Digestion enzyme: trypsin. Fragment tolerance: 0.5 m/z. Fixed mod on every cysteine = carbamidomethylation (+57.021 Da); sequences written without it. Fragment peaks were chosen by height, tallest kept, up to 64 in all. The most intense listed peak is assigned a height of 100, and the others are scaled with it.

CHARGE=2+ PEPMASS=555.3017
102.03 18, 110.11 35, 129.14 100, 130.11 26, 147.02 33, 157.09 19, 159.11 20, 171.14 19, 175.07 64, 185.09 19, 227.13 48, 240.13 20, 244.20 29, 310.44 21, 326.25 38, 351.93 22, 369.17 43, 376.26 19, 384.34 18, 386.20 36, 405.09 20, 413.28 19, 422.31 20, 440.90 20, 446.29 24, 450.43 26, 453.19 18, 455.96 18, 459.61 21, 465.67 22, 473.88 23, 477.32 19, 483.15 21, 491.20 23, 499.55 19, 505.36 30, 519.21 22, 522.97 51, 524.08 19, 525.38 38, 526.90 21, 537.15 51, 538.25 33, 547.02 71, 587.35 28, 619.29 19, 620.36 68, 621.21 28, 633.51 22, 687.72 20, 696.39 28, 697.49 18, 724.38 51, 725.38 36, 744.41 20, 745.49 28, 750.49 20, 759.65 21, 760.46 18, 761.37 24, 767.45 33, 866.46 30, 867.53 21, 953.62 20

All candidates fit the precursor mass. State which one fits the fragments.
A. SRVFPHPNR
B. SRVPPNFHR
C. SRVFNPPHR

A

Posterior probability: 99%
Annotated peaks: {"immonium H": 110.11, "y1-H2O": 157.09, "y1": 175.07, "b2-NH3": 227.13, "b2": 244.20, "b3-NH3": 326.25, "y3-NH3": 369.17, "y6++": 384.34, "y3": 386.20, "b5": 587.35, "y5": 620.36, "y5 M+1": 621.21, "a6": 696.39, "b6": 724.38, "y6": 767.45, "y7": 866.46}